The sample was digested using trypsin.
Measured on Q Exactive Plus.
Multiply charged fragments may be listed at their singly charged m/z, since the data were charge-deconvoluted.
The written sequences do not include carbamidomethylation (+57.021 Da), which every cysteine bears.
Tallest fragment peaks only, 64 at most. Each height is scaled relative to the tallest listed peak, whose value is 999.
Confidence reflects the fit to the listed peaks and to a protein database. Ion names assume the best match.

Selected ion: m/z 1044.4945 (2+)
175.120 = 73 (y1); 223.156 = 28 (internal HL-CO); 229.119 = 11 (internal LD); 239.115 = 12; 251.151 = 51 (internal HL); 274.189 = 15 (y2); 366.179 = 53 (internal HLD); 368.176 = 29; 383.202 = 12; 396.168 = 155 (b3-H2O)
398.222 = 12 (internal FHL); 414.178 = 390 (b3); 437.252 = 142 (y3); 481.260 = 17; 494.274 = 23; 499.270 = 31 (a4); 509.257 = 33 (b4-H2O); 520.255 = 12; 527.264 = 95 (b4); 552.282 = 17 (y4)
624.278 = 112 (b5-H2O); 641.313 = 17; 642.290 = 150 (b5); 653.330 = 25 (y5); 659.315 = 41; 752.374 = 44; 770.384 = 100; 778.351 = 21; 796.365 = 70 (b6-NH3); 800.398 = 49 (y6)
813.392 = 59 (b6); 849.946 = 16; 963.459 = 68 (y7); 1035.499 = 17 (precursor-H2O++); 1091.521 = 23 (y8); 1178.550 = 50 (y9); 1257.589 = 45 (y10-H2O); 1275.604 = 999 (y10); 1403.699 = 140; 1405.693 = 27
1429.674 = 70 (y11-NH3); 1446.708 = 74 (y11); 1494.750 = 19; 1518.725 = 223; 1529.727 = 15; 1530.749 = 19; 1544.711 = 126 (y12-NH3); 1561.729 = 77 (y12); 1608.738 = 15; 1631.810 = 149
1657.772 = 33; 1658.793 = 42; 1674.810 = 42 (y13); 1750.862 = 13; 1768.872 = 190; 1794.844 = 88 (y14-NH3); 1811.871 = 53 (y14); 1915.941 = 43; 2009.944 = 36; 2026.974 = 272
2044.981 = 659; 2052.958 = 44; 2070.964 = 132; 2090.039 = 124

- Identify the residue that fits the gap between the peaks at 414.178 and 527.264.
  The difference is 113.086, which corresponds to leucine or isoleucine (L/I), residue mass 113.084.

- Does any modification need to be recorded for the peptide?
  Modified: yes (carbamylation on K6).

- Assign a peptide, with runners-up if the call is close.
  1. EFHLDK(carb)PSQYFTDYVR: fairly confident, 90%

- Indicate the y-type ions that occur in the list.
  y1, y2, y3, y4, y5, y6, y7, y8, y9, y10, y11, y12, y13 and y14.

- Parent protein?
  nitrate reductase (quinone) (narG, A0A0M7FS74), residues 317 to 332 (other genes whose proteins hold it: 8).

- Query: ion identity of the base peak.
  m/z 1275.604 corresponds to y10, i.e. the last 10 residues (PSQYFTDYVR), charge 1+.

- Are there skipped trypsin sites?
  Missed sites: 0.